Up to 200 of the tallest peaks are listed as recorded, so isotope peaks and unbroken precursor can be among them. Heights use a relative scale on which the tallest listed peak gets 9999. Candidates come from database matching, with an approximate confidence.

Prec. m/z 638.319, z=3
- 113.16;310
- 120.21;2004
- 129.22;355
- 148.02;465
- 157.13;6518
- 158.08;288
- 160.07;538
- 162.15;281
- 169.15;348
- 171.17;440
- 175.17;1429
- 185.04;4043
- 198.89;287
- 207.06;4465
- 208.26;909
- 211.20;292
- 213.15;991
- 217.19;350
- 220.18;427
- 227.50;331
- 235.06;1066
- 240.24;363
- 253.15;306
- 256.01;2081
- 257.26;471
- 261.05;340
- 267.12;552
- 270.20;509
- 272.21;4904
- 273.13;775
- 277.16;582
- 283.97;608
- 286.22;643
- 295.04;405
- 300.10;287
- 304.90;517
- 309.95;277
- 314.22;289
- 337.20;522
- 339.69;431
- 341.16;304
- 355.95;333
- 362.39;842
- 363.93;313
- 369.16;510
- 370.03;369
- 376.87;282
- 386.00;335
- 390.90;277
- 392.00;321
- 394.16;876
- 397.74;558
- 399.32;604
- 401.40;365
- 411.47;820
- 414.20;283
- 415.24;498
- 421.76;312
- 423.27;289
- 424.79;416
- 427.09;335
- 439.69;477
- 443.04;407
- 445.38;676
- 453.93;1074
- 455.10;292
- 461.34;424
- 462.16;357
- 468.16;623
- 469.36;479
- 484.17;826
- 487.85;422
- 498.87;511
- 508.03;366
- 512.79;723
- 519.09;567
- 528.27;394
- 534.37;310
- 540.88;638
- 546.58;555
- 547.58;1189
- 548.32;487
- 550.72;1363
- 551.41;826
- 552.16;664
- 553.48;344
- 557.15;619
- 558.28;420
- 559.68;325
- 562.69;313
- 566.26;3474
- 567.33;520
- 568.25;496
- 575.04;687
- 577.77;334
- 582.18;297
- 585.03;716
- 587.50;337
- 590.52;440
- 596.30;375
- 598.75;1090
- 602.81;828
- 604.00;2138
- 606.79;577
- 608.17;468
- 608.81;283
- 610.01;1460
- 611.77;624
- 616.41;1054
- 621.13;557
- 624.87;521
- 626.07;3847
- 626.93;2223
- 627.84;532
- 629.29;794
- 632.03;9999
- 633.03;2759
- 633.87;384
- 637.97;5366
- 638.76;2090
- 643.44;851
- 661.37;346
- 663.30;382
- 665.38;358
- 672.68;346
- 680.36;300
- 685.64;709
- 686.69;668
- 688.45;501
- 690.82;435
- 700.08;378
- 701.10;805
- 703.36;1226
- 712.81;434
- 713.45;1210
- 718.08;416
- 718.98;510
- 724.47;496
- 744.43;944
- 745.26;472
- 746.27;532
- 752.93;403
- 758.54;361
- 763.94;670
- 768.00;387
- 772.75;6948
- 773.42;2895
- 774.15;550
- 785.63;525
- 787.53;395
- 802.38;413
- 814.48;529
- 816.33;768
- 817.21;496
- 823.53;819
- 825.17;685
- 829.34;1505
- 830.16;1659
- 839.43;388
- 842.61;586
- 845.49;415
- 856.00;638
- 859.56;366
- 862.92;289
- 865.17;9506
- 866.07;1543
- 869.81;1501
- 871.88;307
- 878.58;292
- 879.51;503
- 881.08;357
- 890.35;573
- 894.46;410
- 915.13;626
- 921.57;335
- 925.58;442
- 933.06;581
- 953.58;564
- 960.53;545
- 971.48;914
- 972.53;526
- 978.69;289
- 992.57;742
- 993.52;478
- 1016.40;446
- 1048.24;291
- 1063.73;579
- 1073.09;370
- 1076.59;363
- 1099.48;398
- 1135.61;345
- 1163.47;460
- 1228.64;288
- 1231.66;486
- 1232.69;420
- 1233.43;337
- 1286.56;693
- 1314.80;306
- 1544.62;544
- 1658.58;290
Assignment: ALAIGSDGEKEEFPFFR (0.99)
PTMs: none; Molecular formula: C88H129N21O27; Monoisotopic mass: 1911.9367 Da; Explained intensity: 28%; Cleavages seen: 13 of 16; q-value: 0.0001; Precursor neutral mass: 1911.935 Da
Annotated peaks: 120.21 = F immonium; 157.13 = a2 or y1-H2O; 175.17 = y1; 185.04 = b2; 235.06 = y3++; 256.01 = b3; 369.16 = b4; 550.72 = y8++; 566.26 = y4; 567.33 = y4 13C; 643.44 = y10++; 701.10 = y11++; 713.45 = y5; 744.43 = y12++; 772.75 = y13++; 814.48 = b9; 829.34 = y14++; 865.17 = y15++; 869.81 = b16++; 971.48 = y7; 972.53 = y7 13C; 1099.48 = y8; 1228.64 = y9; 1544.62 = y13

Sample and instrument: The sample comes from Methylorubrum extorquens PA1. Conditions of this sample: strain: PA1; material: bacterial cells; setting: in planta (Arabidopsis thaliana phyllosphere). Enzymatic digestion was performed using trypsin. Instrument = Orbitrap Fusion; fragmentation = HCD. Fragments were measured at unit resolution, so match them within 0.5 m/z.